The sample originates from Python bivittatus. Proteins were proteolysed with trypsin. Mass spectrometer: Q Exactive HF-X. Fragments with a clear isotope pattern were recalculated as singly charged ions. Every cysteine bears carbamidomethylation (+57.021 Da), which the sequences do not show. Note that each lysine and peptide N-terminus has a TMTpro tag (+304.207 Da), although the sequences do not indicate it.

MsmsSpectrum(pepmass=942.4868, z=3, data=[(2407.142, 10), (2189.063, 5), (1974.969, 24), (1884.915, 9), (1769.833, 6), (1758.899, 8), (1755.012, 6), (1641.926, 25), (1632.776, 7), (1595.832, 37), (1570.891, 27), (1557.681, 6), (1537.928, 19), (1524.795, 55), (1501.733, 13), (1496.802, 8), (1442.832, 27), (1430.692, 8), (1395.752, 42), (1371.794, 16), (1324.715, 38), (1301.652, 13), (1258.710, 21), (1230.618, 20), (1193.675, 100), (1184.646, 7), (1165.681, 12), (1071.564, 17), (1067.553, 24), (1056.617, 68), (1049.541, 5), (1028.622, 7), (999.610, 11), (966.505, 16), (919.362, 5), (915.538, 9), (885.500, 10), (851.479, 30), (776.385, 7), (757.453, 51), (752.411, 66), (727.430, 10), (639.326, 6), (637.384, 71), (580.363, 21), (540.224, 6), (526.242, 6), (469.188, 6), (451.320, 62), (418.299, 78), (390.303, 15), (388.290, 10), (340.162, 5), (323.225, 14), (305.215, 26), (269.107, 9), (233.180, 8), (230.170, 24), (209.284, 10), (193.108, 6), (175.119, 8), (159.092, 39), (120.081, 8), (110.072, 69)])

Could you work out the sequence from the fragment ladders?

The precursor at m/z 942.4868 with charge 3+ has a neutral mass of 2824.439 Da.

y series | from C-terminus | start H2O + H+ (19.018):
y1 451.320: +432.302 = K(+304.21)
y2 580.363: +129.043 = E
y3 637.384: +57.021 = G
y4 752.411: +115.027 = a mass that would fit D
y5 851.479: +99.068 = V
y6 966.505: +115.026 = D
y7 1067.553: +101.048 = T
y8 1230.618: +163.065 = Y
y9 1301.652: +71.034 = A
y10 1430.692: +129.040 = E
y11 1501.733: +71.041 = A
y12 1632.776: +131.043 = M
y13 1769.833: +137.057 = H
MH+ exceeds the last y ion by 1055.61, corresponding to a gap (residues unknown)

b fragments, read from the N-terminus, starting with one proton (1.007):
b1 418.299: +417.292 = L/I with the terminal +304.21
b ion 757.453: +339.154 = a gap (residues unknown)
b ion 1056.617: +299.164 = possibly L/I + W
b ion 1193.675: +137.058 = H
b ion 1324.715: +131.040 = M
b ion 1395.752: +71.037 = A
b ion 1524.795: +129.043 = E
b ion 1595.832: +71.037 = A
b ion 1758.899: +163.067 = Y
b ion 1974.969: +216.070 = possibly D + T, or E + S
b ion 2189.063: +214.094 = possibly D + V
Delta (MH+ - H2O - last b): 618.37 = possibly K(+304.21) + W

Result: L[gap 339.154][gap 299.164]HMAEAYTDV[gap 115.027]GEK, incomplete where a mass is shown. Any L could be I.

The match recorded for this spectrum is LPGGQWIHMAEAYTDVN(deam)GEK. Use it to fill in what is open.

- PGGQ: calculated 339.154, observed 339.154
- WI: calculated 299.163, observed 299.164
- N(deam): calculated 115.027, observed 115.027
Calculated mass 2824.435 Da; observed 2824.439 Da.

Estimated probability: 0.99
What each peak is: 110.072 = immonium H; 159.092 = immonium W; 269.107 = int HM; 305.215 = intact tag; 340.162 = int PGGQ; 390.303 = a1; 418.299 = b1; 451.320 = y1; 469.188 = int HMAE; 526.242 = int PGGQW; 580.363 = y2; 637.384 = y3; 639.326 = int PGGQWI; 752.411 = y4; 757.453 = b5; 851.479 = y5; 966.505 = y6; 1028.622 = a7; 1049.541 = y7-H2O; 1056.617 = b7; 1067.553 = y7; 1165.681 = a8; 1193.675 = b8; 1230.618 = y8; 1301.652 = y9; 1324.715 = b9; 1395.752 = b10; 1430.692 = y10; 1496.802 = a11; 1501.733 = y11; 1524.795 = b11; 1595.832 = b12; 1632.776 = y12; 1758.899 = b13; 1769.833 = y13; 1974.969 = b15; 2189.063 = b17